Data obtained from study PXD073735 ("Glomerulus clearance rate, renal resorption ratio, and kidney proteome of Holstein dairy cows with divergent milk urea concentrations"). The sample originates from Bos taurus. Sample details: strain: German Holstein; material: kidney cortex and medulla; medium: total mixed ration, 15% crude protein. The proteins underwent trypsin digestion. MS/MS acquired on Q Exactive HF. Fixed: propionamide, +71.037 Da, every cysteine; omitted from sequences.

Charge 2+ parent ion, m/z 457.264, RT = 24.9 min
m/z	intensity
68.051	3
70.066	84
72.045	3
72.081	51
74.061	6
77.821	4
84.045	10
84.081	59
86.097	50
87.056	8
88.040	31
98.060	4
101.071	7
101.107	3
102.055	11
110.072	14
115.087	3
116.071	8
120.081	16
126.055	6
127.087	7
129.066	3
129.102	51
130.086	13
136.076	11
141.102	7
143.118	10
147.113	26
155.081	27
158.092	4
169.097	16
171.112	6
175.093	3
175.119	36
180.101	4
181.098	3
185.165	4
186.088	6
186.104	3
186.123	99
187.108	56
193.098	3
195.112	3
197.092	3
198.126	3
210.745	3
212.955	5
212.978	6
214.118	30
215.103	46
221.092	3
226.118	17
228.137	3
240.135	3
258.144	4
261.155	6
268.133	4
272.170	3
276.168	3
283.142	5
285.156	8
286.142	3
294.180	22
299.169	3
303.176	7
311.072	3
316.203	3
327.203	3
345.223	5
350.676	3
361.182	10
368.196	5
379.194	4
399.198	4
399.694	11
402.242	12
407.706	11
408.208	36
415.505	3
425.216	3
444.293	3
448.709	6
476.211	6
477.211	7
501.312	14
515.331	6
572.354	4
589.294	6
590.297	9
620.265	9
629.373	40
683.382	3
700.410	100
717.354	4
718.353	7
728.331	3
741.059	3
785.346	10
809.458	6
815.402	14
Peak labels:
  175.12 y1+
  303.18 y2+
  402.24 y3+
  515.33 y4+
  629.37 y5+
  700.41 y6+
  214.12 b2+
  285.16 b3+
  399.20 b4+
  158.09 y1-NH3+
  683.38 y6-NH3+
  197.09 b2-NH3+
  268.13 b3-NH3+
  87.06 a1+
  186.12 a2+
  299.17 int ANL
  327.20 int NLV
  72.08 immonium V
  84.05 immonium Q-NH3
  86.10 immonium L/I
  101.07 immonium Q
Likeliest peptide: NVANLVQR
How sure: 0.85
Other contenders: NVANIVQR, probability 0.15
The sequence fits with Ile and with Leu.
Modified residues: none | Calculated monoisotopic mass: 912.5141 Da | Cleavages seen: 6 of 7 | Measured neutral mass: 912.513 Da